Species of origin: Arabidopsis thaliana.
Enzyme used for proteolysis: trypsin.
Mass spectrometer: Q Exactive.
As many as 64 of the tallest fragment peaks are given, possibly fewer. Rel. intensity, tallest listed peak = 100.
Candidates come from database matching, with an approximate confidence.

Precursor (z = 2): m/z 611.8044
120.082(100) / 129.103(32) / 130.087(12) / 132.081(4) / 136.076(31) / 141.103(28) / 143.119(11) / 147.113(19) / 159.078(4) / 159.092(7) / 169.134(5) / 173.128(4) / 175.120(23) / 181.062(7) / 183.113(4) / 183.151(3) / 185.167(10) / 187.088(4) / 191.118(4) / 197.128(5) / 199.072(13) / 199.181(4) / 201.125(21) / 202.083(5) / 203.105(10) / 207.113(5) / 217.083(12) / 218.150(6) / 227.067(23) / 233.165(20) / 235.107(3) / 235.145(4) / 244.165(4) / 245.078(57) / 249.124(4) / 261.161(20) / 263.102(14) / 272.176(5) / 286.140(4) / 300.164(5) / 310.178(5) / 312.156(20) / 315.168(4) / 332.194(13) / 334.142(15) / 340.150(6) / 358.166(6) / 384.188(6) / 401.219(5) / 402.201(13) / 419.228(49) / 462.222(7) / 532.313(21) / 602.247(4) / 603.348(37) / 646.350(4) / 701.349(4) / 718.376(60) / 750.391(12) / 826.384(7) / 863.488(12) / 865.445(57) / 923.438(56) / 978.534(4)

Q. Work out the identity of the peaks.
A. 120.082 = imm F | 129.103 = y1-H2O+ | 130.087 = y1-NH3+ | 147.113 = y1+ | 201.125 = y2-NH3+ | 202.083 = internal-SN | 217.083 = a2+ | 218.150 = y2+ | 227.067 = b2-H2O+ | 233.165 = internal-IF-CO | 235.107 = internal-FD-CO | 245.078 = b2+ | 261.161 = internal-IF | 263.102 = internal-FD | 315.168 = y3-NH3+ | 332.194 = y3+ | 334.142 = internal-FDA | 340.150 = b3-H2O+ | 358.166 = b3+ | 401.219 = y4-H2O+ | 402.201 = y4-NH3+ | 419.228 = y4+ | 532.313 = y5+ | 602.247 = b5-H2O+ | 603.348 = y6+ | 701.349 = y7-NH3+ | 718.376 = y7+ | 865.445 = y8+ | 978.534 = y9+

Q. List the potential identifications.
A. {"EDIFDAISNAK": "confident, 99%"}

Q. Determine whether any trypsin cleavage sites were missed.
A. None.